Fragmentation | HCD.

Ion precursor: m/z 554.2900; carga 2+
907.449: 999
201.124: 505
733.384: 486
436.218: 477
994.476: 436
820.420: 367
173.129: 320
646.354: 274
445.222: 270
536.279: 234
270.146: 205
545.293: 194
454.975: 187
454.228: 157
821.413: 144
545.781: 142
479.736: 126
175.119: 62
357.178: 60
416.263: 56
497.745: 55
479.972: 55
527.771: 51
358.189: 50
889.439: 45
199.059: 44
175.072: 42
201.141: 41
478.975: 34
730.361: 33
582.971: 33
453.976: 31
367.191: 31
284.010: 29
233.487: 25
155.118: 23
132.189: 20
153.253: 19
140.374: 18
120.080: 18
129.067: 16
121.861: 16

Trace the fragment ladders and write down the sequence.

The 2+ precursor at m/z 554.2900 corresponds to a neutral mass of 1106.565 Da.

With water plus a proton (19.018) as the starting point, the y ladder from the C-terminus reads:
y1 175.119: +156.101 = R
y3 416.263: +241.144 = perhaps L/I + Q (order unknown)
y5 646.354: +230.091 = perhaps E + T, or M + V (order unknown)
y6 733.384: +87.030 = S
y7 820.420: +87.036 = S
y8 907.449: +87.029 = S
y9 994.476: +87.027 = S
Subtracting the last y ion from MH+: 113.10 = L/I

Partial sequence: LSSSS[gap 230.091][gap 241.144]R. Read L as L or I.

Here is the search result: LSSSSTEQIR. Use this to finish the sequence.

TE accounts for the 230.091 gap (calc. 230.090).
QI accounts for the 241.144 gap (calc. 241.143).
Peptide mass: 1106.557 Da (calculated).

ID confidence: 0.90
Peak assignments:
- y8, 907.449
- b2, 201.124
- y6, 733.384
- y9, 994.476
- y7, 820.420
- a2, 173.129
- y5, 646.354
- y8-H2O++, 445.222
- b3-H2O, 270.146
- y8++, 454.228
- y1, 175.119
- b4-H2O, 357.178
- y3, 416.263
- y9++, 497.745
- y6-H2O++, 358.189
- y8-H2O, 889.439
- int(SS), 175.072